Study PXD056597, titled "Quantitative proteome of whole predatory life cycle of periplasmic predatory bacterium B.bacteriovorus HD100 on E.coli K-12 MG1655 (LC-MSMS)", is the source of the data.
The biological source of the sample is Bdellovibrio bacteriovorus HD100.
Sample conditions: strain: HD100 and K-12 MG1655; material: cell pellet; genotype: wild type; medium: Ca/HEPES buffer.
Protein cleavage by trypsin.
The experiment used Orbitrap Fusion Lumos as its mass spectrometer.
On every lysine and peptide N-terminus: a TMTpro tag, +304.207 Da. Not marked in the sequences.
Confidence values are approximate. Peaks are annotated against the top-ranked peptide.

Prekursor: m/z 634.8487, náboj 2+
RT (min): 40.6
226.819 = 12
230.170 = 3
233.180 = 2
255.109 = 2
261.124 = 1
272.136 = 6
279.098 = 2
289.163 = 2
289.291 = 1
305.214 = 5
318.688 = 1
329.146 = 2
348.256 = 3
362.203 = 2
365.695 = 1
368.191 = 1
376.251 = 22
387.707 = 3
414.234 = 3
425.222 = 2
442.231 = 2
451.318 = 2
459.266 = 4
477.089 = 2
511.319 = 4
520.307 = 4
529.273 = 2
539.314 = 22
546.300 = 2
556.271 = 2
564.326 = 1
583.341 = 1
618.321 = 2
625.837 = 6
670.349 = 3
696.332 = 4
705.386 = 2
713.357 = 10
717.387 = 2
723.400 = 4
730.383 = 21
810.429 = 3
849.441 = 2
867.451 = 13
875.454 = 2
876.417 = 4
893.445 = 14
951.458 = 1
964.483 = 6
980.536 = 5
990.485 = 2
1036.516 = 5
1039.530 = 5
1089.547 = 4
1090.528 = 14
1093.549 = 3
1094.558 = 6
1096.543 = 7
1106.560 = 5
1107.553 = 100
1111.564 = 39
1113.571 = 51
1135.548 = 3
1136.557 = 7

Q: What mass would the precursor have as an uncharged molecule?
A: 1267.683 Da, from (m/z − 1.00728) × 2.

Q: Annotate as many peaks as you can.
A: y2 +NR 289.163 | y4 +GL 459.266 | y5 +S 546.300 | y7 +PS 730.383 | y7++ 365.695 | y8 +Y 893.445 | b1 +A 376.251 | b2 +Y 539.314 | b4 +PS 723.400 | b5 +S 810.429 | b6 +G 867.451 | b7 +L 980.536 | y2-NH3 272.136 | y5-NH3 529.273 | y7-NH3 713.357 | y8-NH3 876.417 | b4-H2O 705.386 | b6-H2O 849.441 | a1 348.256 | a2 511.319 | prec-H2O++ 625.837 | internal PSSG 329.146 | internal PSSGL 442.231 | internal PSSGLN 556.271 | cleaved tag 305.214

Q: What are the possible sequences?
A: AYPSSGLNR - very high, 99%

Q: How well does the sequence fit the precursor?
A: With a calculated m/z of 634.8495, the error comes to -1.3 ppm.